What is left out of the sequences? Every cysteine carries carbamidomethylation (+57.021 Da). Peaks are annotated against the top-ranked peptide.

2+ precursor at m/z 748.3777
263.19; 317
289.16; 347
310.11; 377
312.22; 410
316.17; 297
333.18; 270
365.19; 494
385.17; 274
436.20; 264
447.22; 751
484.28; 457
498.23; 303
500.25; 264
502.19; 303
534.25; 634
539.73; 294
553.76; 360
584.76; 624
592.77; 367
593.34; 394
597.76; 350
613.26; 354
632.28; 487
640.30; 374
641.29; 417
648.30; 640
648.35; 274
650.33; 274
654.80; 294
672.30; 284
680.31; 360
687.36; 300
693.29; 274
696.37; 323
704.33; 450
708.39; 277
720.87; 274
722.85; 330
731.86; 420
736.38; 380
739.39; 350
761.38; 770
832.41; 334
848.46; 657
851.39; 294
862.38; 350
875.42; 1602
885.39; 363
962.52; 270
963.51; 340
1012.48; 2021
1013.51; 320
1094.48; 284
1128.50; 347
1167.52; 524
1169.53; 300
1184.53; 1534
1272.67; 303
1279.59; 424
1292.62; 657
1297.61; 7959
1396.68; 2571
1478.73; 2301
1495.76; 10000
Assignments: 333.18 -> y3 +EGK, 447.22 -> y4 +N, 534.25 -> y5 +S, 648.30 -> y6 +N, 761.38 -> y7 +L, 875.42 -> y8 +N, 1012.48 -> y9 +H, 1184.53 -> y11 +GD, 592.77 -> y11++, 1297.61 -> y12 +L, 1396.68 -> y13 +V, 312.22 -> b3 +VVL, 484.28 -> b5 +GD, 848.46 -> b8 +HNL, 962.52 -> b9 +N, 1292.62 -> b12 +SNE, 498.23 -> y9-NH3++, 1167.52 -> y11-NH3, 1279.59 -> y12-H2O, 640.30 -> y12-H2O++, 1495.76 -> precursor, 310.11 -> int GDH, 365.19 -> int HNL
Top hit: VVLGDHNLNSNEGK
Chance of being right: 99%
Mods: none
Molecular formula: C62H102N20O23
Theoretical neutral mass: 1494.7427 Da
Explained intensity: 68%
Bond coverage: 11 of 13
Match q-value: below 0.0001
Neutral mass: 1494.741 Da
Residues the ladder does not order: G4-D5, G13-K14

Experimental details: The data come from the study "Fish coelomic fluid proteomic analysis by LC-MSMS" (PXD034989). The digest was prepared with trypsin. Instrument: timsTOF Pro.